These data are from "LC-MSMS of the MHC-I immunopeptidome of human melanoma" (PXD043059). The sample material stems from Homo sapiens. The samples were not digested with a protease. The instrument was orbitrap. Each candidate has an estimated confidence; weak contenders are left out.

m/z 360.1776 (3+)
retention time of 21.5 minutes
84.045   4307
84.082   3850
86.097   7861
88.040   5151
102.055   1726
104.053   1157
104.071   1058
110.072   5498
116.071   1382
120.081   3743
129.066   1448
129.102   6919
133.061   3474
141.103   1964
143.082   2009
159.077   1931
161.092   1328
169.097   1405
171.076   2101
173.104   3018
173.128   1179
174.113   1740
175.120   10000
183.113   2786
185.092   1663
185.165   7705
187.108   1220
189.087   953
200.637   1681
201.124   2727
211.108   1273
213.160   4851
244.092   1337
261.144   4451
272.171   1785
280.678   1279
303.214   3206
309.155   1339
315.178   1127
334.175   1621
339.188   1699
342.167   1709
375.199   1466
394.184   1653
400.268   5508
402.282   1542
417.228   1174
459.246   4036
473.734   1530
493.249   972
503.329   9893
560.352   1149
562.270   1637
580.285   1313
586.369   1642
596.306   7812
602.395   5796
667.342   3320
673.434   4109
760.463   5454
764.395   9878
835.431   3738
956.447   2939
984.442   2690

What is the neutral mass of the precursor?
1077.511 Da; that is (m/z − 1.00728) times 3.

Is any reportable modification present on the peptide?
No.

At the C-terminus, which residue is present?
R, arginine.

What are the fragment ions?
175.12 = y1 +R | 459.25 = y3 +FH | 596.31 = y4 +H | 667.34 = y5 +A | 334.18 = y5^2 | 764.40 = y6 +P | 835.43 = y7 +A | 244.09 = b2 +DQ | 473.73 = y8-17^2 | 88.04 = a1 | 84.05 = imm. Q-17 | 110.07 = imm. H | 120.08 = imm. F

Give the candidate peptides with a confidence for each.
* DQAPAHFHR: 99%

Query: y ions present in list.
y1, y3, y4, y5, y6 and y7.

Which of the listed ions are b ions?
b2.